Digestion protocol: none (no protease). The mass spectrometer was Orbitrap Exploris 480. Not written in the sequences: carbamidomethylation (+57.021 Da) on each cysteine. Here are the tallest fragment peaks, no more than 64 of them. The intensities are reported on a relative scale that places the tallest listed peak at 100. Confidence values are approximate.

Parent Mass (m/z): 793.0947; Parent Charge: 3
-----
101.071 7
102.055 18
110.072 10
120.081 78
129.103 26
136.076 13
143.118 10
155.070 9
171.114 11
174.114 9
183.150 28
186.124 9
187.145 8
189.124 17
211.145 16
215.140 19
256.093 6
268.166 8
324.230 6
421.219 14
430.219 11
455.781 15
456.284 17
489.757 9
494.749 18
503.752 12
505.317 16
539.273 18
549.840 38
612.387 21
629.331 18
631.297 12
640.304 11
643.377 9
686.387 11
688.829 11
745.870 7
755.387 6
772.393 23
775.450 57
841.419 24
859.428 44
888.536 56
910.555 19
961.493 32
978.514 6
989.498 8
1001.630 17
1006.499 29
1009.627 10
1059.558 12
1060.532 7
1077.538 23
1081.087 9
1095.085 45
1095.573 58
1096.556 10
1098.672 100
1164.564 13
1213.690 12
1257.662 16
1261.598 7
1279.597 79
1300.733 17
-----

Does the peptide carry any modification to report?
Modifications to report: none.

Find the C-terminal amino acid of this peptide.
Alanine (A).

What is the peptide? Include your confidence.
NVRTATESFASDPILYRPVAVA, very strong

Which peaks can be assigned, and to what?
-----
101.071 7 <n/a>
102.055 18 <imm E>
110.072 10 <n/a>
120.081 78 <imm F>
129.103 26 <n/a>
136.076 13 <imm Y>
143.118 10 <n/a>
155.070 9 <n/a>
171.114 11 <y(2)-H2O>
174.114 9 <n/a>
183.150 28 <internal PI-CO>
186.124 9 <a(2)>
187.145 8 <n/a>
189.124 17 <y(2)>
211.145 16 <internal PI>
215.140 19 <n/a>
256.093 6 <n/a>
268.166 8 <internal PVA>
324.230 6 <internal PIL>
421.219 14 <n/a>
430.219 11 <b(8)(2+)>
455.781 15 <n/a>
456.284 17 <y(5)>
489.757 9 <n/a>
494.749 18 <b(9)-H2O(2+)>
503.752 12 <b(9)(2+)>
505.317 16 <n/a>
539.273 18 <b(10)(2+)>
549.840 38 <y(10)(2+)>
612.387 21 <y(6)>
629.331 18 <n/a>
631.297 12 <b(12)-H2O(2+)>
640.304 11 <b(12)(2+)>
643.377 9 <n/a>
686.387 11 <y(13)(2+)>
688.829 11 <b(13)(2+)>
745.870 7 <n/a>
755.387 6 <n/a>
772.393 23 <b(7)>
775.450 57 <y(7)>
841.419 24 <b(8)-H2O>
859.428 44 <b(8)>
888.536 56 <y(8)>
910.555 19 <n/a>
961.493 32 <b(17)(2+)>
978.514 6 <n/a>
989.498 8 <n/a>
1001.630 17 <n/a>
1006.499 29 <b(9)>
1009.627 10 <n/a>
1059.558 12 <b(19)(2+)>
1060.532 7 <n/a>
1077.538 23 <b(10)>
1081.087 9 <n/a>
1095.085 45 <b(20)(2+)>
1095.573 58 <n/a>
1096.556 10 <n/a>
1098.672 100 <y(10)>
1164.564 13 <b(11)>
1213.690 12 <y(11)>
1257.662 16 <n/a>
1261.598 7 <n/a>
1279.597 79 <b(12)>
1300.733 17 <y(12)>
-----

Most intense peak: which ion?
That peak, m/z 1098.672, is y(10): the last 10 residues (PILYRPVAVA), charge 1+.